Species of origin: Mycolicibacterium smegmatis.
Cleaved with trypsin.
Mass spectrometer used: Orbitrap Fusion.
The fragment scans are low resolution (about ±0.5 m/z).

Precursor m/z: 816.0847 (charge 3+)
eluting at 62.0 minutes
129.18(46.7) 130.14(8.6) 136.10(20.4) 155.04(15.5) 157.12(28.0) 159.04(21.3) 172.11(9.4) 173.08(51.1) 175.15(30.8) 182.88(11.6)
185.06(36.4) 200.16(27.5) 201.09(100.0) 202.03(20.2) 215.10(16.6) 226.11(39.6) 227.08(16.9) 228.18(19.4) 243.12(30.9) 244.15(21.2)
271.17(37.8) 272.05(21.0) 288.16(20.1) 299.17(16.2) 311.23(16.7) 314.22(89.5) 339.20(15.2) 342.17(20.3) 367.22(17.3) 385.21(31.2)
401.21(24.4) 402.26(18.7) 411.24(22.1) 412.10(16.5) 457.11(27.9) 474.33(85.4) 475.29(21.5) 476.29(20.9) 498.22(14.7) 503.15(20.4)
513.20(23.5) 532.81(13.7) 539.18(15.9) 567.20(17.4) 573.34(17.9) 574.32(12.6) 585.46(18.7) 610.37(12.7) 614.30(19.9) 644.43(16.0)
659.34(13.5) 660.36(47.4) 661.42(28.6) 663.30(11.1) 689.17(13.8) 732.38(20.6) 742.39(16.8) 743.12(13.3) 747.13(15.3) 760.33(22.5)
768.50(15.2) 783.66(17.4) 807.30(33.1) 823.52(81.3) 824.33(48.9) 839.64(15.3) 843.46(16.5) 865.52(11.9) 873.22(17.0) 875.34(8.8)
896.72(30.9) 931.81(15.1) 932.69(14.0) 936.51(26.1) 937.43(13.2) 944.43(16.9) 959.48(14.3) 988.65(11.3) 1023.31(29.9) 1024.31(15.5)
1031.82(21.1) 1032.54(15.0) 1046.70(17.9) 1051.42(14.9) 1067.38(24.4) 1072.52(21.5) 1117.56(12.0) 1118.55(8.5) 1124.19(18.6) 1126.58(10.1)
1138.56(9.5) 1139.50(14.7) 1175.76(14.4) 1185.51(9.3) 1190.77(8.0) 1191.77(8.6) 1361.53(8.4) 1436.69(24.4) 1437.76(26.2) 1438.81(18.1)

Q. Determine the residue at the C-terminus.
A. Arginine [R].

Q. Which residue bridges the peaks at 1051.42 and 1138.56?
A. The gap is 87.14, which matches serine (S), residue mass 87.03.

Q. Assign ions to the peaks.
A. 175.15 y1, 474.33 y4, 573.34 y5, 660.36 y6, 823.52 y7, 936.51 y8, 1051.42 y9, 1138.56 y10, 1436.69 y13, 896.72 y16^2, 1031.82 y19^2, 1067.38 y20^2, 201.09 b2, 314.22 b3, 385.21 b4, 513.20 b5, 768.50 b8, 157.12 y1-H2O, 228.18 y2-H2O, 367.22 b4-H2O, 173.08 a2, 136.10 imm(Y), 475.29 y4 M+1, 824.33 y7 M+1, 1437.76 y13 M+1

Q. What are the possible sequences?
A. AELAQAALNKPSNSDIYSVPMAR, 99%

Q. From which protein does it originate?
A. L-lysine-epsilon aminotransferase (lat, I7FH82), residues 89 to 111.

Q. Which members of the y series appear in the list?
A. y1, y4, y5, y6, y7, y8, y9, y10, y13, y16, y19 and y20.

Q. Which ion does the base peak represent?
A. m/z 201.09 is b2: the first 2 residues (AE), charge 1+.